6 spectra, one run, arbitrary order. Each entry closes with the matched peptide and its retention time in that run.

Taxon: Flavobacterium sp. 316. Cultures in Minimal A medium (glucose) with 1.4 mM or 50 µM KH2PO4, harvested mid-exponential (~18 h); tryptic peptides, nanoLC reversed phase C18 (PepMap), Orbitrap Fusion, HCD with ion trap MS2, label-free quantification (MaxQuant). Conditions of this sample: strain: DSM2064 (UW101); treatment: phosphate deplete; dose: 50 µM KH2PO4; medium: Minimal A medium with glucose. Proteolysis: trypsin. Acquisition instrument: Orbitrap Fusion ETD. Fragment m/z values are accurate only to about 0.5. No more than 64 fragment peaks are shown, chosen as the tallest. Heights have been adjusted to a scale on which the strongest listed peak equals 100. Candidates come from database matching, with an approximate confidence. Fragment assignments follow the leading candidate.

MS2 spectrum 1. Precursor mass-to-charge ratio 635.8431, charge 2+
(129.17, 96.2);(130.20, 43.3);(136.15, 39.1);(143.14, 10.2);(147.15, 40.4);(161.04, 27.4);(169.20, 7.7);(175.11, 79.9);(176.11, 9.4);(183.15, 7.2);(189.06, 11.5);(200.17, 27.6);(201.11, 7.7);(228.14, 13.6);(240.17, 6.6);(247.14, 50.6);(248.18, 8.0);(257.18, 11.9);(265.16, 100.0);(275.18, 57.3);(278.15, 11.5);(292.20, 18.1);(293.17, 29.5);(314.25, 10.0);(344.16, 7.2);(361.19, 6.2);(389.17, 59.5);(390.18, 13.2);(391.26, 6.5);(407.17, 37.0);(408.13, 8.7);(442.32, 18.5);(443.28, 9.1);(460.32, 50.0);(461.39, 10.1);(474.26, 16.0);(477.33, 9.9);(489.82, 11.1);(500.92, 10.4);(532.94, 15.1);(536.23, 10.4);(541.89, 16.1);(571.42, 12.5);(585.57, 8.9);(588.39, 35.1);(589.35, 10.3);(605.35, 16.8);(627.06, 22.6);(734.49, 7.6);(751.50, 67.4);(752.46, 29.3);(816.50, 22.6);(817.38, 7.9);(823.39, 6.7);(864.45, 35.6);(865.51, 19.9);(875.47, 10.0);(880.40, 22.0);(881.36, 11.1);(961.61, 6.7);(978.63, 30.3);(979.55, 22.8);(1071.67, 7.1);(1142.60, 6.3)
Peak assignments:
147.15  y1 +K
460.32  y4 +GQK
588.39  y5 +K
751.50  y6 +Y
864.45  y7 +I
978.63  y8 +N
293.17  b2 +EY
407.17  b3 +N
129.17  y1-H2O
257.18  y2-H2O
442.32  y4-H2O
734.49  y6-NH3
961.61  y8-NH3
389.17  b3-H2O
265.16  a2
275.18  y2 or b2-H2O
489.82  y8++ or b8-H2O++
571.42  y5-NH3 or y9++
627.06  parent-H2O++
136.15  imm(Y)
408.13  b3 13C
461.39  y4 13C
589.35  y5 13C
752.46  y6 13C
865.51  y7 13C
979.55  y8 13C
Peptide candidates:
1. EYNIYKGQKK [99%]
RT: 27.9 min

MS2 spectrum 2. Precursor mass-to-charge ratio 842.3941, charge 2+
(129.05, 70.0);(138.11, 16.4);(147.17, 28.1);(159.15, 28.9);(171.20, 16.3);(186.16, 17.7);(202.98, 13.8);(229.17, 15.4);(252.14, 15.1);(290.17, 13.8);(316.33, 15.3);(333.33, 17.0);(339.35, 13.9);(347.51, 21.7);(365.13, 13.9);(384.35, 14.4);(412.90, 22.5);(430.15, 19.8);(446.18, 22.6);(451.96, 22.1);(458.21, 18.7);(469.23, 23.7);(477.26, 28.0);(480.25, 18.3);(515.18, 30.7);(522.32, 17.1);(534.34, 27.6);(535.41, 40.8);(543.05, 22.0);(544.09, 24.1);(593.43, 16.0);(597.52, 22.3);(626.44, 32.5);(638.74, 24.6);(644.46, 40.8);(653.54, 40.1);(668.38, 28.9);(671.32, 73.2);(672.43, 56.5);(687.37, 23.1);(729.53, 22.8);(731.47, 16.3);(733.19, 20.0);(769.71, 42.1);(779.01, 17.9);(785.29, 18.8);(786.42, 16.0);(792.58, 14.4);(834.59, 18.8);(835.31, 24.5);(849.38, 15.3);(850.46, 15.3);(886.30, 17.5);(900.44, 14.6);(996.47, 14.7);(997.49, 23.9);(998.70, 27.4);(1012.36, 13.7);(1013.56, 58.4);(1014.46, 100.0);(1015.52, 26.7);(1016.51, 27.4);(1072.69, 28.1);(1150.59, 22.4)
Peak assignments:
147.17  y1 +K
477.26  y4 +GSW
785.29  y7 +NHG
1013.56  y9 +PM
186.16  b2 +KG
333.33  y2 or b3
534.34  y5 or b5
671.32  y6 or b6
769.71  b14++ or y14-H2O++
996.47  b9-NH3 or y9-NH3
1150.59  y10 or b10
159.15  imm(W)
Peptide candidates:
1. KGFNSHPMNHGGSWK [99%]
RT: 28.7 min

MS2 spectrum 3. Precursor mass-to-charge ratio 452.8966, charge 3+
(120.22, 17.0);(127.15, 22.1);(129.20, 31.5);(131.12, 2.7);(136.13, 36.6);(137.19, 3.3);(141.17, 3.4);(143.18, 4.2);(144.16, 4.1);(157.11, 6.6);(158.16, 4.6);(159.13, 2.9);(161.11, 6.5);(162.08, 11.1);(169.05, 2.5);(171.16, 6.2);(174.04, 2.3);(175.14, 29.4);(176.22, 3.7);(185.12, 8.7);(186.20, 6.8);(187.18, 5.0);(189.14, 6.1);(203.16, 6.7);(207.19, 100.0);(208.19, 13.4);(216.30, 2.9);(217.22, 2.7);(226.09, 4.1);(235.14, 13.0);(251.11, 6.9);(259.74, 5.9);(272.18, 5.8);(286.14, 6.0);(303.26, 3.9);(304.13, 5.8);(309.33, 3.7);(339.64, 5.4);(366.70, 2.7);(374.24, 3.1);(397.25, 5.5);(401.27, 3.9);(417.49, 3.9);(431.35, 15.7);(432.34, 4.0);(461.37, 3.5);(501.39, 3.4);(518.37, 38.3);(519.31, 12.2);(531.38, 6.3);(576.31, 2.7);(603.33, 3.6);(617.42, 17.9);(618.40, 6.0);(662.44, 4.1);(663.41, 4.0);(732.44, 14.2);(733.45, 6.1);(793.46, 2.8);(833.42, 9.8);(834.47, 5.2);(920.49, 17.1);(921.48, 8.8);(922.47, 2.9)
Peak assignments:
175.14  y1 +R
303.26  y2 +K
374.24  y3 +A
431.35  y4 +G
518.37  y5 +S
259.74  y5++
617.42  y6 +V
309.33  y6++
732.44  y7 +D
366.70  y7++
833.42  y8 +T
920.49  y9 +S
235.14  b2 +SF
157.11  y1-H2O
207.19  a2
120.22  imm(F)
432.34  y4 13C
519.31  y5 13C
618.40  y6 13C
733.45  y7 13C
834.47  y8 13C
921.48  y9 13C
Peptide candidates:
1. SFTTSTDVSGAKR [99%]
RT: 29.8 min

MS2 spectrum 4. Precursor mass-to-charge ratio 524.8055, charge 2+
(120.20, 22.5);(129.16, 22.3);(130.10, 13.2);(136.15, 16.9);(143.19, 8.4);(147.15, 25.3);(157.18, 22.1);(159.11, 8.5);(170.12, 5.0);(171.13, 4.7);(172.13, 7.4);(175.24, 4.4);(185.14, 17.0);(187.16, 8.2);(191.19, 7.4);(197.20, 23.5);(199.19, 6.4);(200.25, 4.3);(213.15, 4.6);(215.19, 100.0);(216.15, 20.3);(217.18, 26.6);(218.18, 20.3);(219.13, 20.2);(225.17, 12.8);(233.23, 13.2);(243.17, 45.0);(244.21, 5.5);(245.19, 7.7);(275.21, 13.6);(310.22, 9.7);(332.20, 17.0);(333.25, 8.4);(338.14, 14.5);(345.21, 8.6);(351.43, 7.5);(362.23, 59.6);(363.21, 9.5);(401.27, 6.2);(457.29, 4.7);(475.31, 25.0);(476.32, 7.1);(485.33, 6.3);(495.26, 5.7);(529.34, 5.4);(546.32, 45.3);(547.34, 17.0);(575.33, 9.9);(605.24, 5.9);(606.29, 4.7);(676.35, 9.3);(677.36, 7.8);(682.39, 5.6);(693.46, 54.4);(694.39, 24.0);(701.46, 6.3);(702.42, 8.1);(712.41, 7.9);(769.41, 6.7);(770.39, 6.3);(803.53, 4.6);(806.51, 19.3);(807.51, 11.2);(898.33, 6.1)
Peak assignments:
147.15  y1 +K
275.21  y2 +Q
362.23  y3 +S
475.31  y4 +I
546.32  y5 +A
693.46  y6 +F
806.51  y7 +I
243.17  b2 +EL
129.16  y1-H2O
345.21  y3-NH3
457.29  y4-H2O
529.34  y5-NH3
676.35  y6-NH3
225.17  b2-H2O
338.14  b3-H2O
485.33  b4-H2O
215.19  a2
120.20  imm(F)
363.21  y3 13C
476.32  y4 13C
547.34  y5 13C
694.39  y6 13C
807.51  y7 13C
Peptide candidates:
1. ELIFAISQK [99%]
RT: 45.9 min

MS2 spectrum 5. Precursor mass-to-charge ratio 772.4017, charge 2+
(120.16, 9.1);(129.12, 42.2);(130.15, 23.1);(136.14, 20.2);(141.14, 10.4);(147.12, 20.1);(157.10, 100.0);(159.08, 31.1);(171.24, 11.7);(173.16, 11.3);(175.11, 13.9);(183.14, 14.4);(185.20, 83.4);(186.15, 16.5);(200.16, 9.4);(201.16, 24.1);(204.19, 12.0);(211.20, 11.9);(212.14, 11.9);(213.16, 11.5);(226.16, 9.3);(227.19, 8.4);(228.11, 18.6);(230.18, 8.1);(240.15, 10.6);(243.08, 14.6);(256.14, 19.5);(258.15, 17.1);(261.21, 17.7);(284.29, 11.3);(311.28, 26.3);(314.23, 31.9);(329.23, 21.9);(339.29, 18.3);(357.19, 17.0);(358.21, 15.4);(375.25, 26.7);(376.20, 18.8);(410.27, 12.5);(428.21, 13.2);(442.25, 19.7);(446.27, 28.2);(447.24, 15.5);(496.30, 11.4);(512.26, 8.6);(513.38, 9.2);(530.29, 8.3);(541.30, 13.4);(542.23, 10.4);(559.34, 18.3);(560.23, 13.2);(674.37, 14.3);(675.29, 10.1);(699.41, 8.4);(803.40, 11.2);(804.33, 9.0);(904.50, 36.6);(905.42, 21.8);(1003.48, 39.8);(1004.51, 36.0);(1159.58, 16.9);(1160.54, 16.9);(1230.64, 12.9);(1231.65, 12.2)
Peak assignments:
147.12  y1 +K
204.19  y2 +G
261.21  y3 +G
375.25  y4 +N
446.27  y5 +A
559.34  y6 +L
674.37  y7 +D
803.40  y8 +E
904.50  y9 +T
1003.48  y10 +V
1159.58  y12 +GV
1230.64  y13 +A
185.20  b2 +AL
314.23  b3 +E
442.25  b5 +AG
541.30  b6 +V
129.12  y1-H2O
428.21  y5-H2O
157.10  a2
513.38  a6
357.19  y4-H2O or a4
905.42  y9 13C
1231.65  y13 13C
Peptide candidates:
1. ALEAGVVTEDLANGGK [99%]
RT: 42.4 min

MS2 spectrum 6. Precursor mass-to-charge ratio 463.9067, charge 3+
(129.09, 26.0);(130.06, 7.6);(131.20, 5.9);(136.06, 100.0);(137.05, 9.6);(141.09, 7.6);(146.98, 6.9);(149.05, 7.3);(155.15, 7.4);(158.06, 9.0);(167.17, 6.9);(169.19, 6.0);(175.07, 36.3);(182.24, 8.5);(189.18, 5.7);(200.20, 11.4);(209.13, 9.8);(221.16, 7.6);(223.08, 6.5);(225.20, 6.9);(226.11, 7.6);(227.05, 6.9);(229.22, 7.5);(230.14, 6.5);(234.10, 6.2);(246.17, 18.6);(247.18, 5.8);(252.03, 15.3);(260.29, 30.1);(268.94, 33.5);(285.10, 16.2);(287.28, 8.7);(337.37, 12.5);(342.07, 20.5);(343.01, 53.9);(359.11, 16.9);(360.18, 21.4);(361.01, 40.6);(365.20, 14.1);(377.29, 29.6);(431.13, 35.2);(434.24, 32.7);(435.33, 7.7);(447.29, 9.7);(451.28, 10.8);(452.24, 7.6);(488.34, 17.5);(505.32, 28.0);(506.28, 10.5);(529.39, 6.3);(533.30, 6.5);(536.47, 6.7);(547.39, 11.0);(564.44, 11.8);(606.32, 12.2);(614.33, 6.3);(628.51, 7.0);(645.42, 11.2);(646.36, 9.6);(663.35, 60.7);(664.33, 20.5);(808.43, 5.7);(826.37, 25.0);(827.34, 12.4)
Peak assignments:
175.07  y1 +R
246.17  y2 +A
377.29  y3 +M
189.18  y3++
505.32  y4 +Q
606.32  y5 +T
663.35  y6 +G
826.37  y7 +Y
200.20  b2 +KA
169.19  b3++ +H
451.28  b4 +N
226.11  b4++
229.22  y2-NH3
359.11  y3-H2O
360.18  y3-NH3
808.43  y7-H2O
182.24  b2-H2O
547.39  b5-NH3
434.24  b4-NH3 or b8-H2O++
136.06  imm(Y)
506.28  y4 13C
664.33  y6 13C
827.34  y7 13C
Peptide candidates:
1. KAHNIYGTQMAR [99%]
RT: 28.8 min